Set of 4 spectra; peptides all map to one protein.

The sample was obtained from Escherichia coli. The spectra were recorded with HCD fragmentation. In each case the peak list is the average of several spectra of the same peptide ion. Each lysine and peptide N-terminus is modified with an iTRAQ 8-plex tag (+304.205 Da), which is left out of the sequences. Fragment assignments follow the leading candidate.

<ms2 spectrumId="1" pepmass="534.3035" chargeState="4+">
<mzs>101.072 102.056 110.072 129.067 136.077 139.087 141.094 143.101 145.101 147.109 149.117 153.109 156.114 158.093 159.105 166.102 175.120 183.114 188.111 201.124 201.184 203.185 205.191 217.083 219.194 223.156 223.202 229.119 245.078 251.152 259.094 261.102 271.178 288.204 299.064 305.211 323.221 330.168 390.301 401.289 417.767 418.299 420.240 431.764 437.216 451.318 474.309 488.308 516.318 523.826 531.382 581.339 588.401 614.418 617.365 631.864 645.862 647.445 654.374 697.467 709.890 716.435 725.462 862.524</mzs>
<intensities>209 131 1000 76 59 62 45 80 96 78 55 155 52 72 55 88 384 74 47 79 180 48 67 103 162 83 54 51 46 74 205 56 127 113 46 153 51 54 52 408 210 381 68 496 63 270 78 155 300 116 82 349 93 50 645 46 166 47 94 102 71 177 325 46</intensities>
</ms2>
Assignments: {"175.120": "y1", "288.204": "y2", "401.289": "y3", "516.318": "y4", "617.365": "y5", "716.435": "y6", "418.299": "b1", "531.382": "b2", "588.401": "b3", "725.462": "b4", "862.524": "b5", "431.764": "b5^2+", "488.308": "b6^2+", "523.826": "b7^2+", "581.339": "b8^2+", "645.862": "b9^2+", "709.890": "b10^2+", "158.093": "y1-NH3", "271.178": "y2-NH3", "390.301": "a1", "697.467": "a4", "183.114": "internal-VT-H2O", "201.124": "internal-VT", "217.083": "internal-TD", "223.156": "internal-HI-CO", "229.119": "internal-DI", "245.078": "internal-DE", "251.152": "internal-HI", "330.168": "internal-TDI", "437.216": "internal-HIAD", "101.072": "immonium Q", "102.056": "immonium E", "110.072": "immonium H", "305.211": "tag ion"}
Top candidate: LIGHHIADEQVTDILR 0.99

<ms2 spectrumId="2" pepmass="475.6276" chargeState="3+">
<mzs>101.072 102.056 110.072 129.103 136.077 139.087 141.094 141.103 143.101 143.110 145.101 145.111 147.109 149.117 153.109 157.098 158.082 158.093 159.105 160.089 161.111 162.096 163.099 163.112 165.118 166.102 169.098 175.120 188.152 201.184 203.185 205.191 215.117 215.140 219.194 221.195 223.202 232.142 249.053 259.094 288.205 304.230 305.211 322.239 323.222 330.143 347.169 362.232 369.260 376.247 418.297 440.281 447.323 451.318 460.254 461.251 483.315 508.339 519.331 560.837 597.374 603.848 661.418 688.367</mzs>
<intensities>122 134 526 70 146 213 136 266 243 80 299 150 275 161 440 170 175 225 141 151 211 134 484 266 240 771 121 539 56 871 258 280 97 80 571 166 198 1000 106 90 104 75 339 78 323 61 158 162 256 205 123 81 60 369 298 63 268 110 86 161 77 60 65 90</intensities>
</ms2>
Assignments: {"175.120": "y1", "232.142": "y2", "347.169": "y3", "460.254": "y4", "688.367": "y6", "369.260": "b1^2+", "483.315": "b3^2+", "597.374": "b5^2+", "158.093": "y1-NH3", "215.117": "y2-NH3", "330.143": "y3-NH3", "305.211": "tag ion", "461.251": "y4 iso1"}
Top candidate: KLDLN[Deamidated]GR 0.99

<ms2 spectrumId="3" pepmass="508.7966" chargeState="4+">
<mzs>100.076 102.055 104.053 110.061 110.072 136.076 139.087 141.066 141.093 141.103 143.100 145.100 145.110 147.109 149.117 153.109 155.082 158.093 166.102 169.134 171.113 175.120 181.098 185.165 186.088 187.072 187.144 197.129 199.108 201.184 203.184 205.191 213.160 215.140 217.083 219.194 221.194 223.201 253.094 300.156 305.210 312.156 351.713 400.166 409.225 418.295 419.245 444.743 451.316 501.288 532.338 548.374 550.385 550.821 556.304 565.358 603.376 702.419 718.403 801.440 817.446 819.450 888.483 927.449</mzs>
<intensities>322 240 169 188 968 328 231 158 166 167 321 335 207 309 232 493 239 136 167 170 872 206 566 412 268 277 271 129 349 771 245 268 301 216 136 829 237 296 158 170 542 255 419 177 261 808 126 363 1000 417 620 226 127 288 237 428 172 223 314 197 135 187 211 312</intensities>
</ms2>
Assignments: {"451.316": "y1", "565.358": "y2", "702.419": "y3", "351.713": "y3^2+", "817.446": "y4", "409.225": "y4^2+", "888.483": "y5", "444.743": "y5^2+", "501.288": "y6^2+", "550.821": "y7^2+", "418.295": "b1", "532.338": "b2", "603.376": "b3", "718.403": "b4", "819.450": "b5", "801.440": "b5-H2O", "300.156": "internal-IAD", "110.072": "immonium H", "305.210": "tag ion"}
Top candidate: LNADTLVIADHNK 0.99

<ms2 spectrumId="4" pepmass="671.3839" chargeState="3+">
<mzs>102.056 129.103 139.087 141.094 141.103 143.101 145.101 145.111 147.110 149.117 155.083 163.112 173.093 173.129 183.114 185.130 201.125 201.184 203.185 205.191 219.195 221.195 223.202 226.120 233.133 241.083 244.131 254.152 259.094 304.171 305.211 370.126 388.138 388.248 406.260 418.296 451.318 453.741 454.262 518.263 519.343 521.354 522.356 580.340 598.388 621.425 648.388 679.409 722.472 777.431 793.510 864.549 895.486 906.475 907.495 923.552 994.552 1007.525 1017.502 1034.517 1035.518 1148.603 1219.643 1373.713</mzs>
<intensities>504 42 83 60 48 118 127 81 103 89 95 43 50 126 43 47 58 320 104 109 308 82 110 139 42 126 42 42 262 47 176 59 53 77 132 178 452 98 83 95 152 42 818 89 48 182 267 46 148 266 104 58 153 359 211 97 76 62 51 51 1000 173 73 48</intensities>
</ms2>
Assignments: {"451.318": "y1", "522.356": "y2", "621.425": "y3", "722.472": "y4", "793.510": "y5", "864.549": "y6", "406.260": "b1", "519.343": "b2", "648.388": "b3", "777.431": "b4", "906.475": "b5", "1035.518": "b6", "1148.603": "b7", "1219.643": "b8", "1017.502": "b6-H2O", "1373.713": "b10-H2O", "1007.525": "a6", "145.101": "internal-AT-CO", "155.083": "internal-AT-H2O", "173.093": "internal-AT", "173.129": "internal-TV-CO", "183.114": "internal-TV-H2O", "185.130": "internal-IA", "201.125": "internal-TV", "226.120": "internal-AAT-H2O", "241.083": "internal-EE-H2O", "244.131": "internal-AAT", "259.094": "internal-EE", "370.126": "internal-EEE-H2O", "388.138": "internal-EEE", "102.056": "immonium E", "305.211": "tag ion"}
Top candidate: TLEEEEIAATVAK 0.99

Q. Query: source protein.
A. Phenylalanine--tRNA ligase beta subunit (pheT, P07395).

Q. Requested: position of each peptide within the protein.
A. LNADTLVIADHNK (297-309), LIGHHIADEQVTDILR (416-431), KLDLNGR (672-678), TLEEEEIAATVAK (768-780).

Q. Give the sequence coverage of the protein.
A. Coverage = 49/795 residues = 6%.